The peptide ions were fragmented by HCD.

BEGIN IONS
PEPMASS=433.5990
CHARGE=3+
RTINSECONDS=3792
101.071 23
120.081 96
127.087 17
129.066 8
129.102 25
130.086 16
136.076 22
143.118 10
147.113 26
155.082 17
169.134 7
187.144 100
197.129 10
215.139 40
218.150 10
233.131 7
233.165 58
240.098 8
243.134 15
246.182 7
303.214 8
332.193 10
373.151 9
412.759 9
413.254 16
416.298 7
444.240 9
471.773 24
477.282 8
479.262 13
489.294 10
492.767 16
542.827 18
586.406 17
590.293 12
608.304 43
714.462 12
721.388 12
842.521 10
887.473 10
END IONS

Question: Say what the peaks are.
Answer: 101.071 = Q immonium, 129.102 = y1-H2O, 130.086 = y1-NH3, 147.113 = y1, 187.144 = a2, 197.129 = b2-H2O, 215.139 = b2, 303.214 = y2, 413.254 = y7-NH3^2, 416.298 = y3, 477.282 = y8-H2O^2, 542.827 = y9^2, 586.406 = y5, 714.462 = y6, 842.521 = y7

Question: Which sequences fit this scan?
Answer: TLLEQQGLIRK 99%

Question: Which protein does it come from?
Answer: Phosphoenolpyruvate carboxykinase [GTP], mitochondrial (PCK2, Q16822), residues 75 to 85.

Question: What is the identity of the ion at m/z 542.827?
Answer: The signal at m/z 542.827 is annotated y9^2: the last 9 residues (LEQQGLIRK), charge 2+.

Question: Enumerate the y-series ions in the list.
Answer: y1, y2, y3, y5, y6, y7 and y9.

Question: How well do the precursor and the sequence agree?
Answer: Theoretical m/z 433.5979; mass error +2.6 ppm.